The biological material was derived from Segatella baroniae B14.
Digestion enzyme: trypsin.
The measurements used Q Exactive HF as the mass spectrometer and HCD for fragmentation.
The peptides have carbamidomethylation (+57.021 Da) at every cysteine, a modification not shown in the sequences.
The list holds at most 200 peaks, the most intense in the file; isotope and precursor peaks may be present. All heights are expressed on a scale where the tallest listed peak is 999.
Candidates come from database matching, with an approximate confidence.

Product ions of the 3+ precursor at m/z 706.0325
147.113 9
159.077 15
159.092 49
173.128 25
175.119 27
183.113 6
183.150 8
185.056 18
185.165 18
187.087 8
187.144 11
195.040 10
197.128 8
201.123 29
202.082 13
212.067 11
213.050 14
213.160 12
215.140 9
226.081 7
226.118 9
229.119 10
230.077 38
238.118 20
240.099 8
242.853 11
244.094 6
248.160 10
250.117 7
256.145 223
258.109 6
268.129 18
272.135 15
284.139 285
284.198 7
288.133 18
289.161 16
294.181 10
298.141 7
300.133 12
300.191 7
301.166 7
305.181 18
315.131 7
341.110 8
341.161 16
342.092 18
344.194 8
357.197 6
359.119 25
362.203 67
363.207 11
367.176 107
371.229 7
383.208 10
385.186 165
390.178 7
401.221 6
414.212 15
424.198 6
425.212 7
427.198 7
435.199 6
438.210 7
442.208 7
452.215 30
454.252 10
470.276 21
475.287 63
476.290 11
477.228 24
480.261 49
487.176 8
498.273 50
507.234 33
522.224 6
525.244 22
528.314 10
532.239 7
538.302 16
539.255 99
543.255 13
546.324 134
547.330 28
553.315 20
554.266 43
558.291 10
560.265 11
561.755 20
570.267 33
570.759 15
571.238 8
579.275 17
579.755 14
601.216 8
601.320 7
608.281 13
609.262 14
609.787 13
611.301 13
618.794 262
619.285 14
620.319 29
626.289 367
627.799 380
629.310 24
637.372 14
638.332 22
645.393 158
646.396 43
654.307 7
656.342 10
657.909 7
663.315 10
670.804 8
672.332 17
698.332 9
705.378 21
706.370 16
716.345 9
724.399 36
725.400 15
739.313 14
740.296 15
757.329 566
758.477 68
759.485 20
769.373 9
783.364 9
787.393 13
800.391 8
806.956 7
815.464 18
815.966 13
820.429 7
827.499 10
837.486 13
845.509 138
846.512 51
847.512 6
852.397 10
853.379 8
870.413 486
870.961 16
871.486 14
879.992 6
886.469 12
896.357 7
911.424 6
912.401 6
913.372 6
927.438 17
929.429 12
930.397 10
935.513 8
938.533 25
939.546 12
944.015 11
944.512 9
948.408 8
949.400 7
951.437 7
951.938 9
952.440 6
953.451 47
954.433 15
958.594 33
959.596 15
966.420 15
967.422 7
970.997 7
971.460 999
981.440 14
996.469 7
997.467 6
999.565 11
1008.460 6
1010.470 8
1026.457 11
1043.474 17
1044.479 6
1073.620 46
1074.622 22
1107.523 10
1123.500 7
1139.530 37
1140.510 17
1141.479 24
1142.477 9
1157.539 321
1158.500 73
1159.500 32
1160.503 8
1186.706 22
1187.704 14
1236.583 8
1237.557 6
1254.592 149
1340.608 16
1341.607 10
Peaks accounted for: y1 +K 147.113; y2 +T 248.160; y3 +G 305.181; y4 +G 362.203; y5 +L 475.287; y6 +A 546.324; y7 +V 645.393; y8 +L 758.477; y9 +S 845.509; y10 +I 958.594; y11 +D 1073.620; y12 +L 1186.706; y13++ +K 657.909; y16++ +NSN 815.464; y18++ +EQ 944.015; b2 +DN 230.077; b3 +E 359.119; b4 +Q 487.176; b5 +N 601.216; b8 +SNK 930.397; b9 +L 1043.474; b10 +D 1158.500; b10++ 579.755; y4-H2O 344.194; y6-H2O 528.314; y8-NH3++ 371.229; y9-H2O 827.499; y16-NH3++ 806.956; b2-H2O 212.067; b2-NH3 213.050; b3-H2O 341.110; b3-NH3 342.092; b8-NH3 913.372; b9-NH3 1026.457; b10-NH3 1141.479; b10-NH3++ 571.238; b12-H2O 1340.608; b12-H2O++ 670.804; a2 202.082; y4 iso1 363.207; y5 iso1 476.290; y6 iso1 547.330; y7 iso1 646.396; y8 iso1 759.485; y16++ iso1 815.966; y9 iso1 846.512; y9 iso2 847.512; y18++ iso1 944.512; y10 iso1 959.596; b9 iso1 1044.479; y11 iso1 1074.622; b10-NH3 iso1 1142.477; b10 iso1 1159.500; b10 iso2 1160.503; y12 iso1 1187.704; b12-H2O iso1 1341.607
Best hit: DNEQNSNKLDISLVALGGTK
Probability correct: 0.99
Could also be: none found
PTMs: none
Theoretical neutral mass: 2115.0808 Da
Precursor mass error: -2.4 ppm
Organism: Segatella baroniae
Neutral mass: 2115.076 Da
Probably mixed in: SAPWTLMSSYNR, 2+, precursor 706.83. Ions: b2 159.077; y1 175.119; y2 289.161; b4 442.208; y4 539.255; b5 543.255; y5 626.289; b6 656.342; y6 757.329; y7 870.413; y8 971.460; y9 1157.539; y10 1254.592